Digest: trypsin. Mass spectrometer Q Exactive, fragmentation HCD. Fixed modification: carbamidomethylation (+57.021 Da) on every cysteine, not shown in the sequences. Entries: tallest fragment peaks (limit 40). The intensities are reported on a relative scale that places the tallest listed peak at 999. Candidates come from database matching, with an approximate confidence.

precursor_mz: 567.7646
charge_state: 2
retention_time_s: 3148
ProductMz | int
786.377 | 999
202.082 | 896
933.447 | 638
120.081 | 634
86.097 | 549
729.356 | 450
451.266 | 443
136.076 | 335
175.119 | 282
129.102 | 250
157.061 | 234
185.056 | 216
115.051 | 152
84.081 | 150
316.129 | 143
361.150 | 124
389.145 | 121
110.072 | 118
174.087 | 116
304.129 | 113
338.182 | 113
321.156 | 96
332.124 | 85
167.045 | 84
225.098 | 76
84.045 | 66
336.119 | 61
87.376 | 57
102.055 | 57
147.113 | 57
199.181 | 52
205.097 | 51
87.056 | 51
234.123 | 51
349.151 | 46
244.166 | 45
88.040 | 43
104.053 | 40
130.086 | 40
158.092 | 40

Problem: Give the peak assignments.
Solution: 175.119 = y1 | 338.182 = y2 | 451.266 = y3 | 729.356 = y5 | 786.377 = y6 | 933.447 = y7 | 202.082 = b2 | 349.151 = b3 | 158.092 = y1-NH3 | 185.056 = b2-NH3 | 332.124 = b3-NH3 | 389.145 = b4-NH3 | 174.087 = a2 | 321.156 = a3 | 205.097 = internal FG | 336.119 = internal GYD | 86.097 = immonium L/I | 87.056 = immonium N | 88.040 = immonium D | 120.081 = immonium F | 136.076 = immonium Y

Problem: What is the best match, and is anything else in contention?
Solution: SNFGYDLYR
P(correct): 0.99

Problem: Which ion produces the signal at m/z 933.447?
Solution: m/z 933.447 corresponds to y7, i.e. the last 7 residues (FGYDLYR), charge 1+.

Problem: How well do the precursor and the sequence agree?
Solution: The calculated value is m/z 567.7644, and the resulting error is +0.4 ppm.

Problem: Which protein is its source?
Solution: Pigment epithelium-derived factor (SERPINF1, P36955), residues 59 to 67 (not unique: other genes encoding it, 1).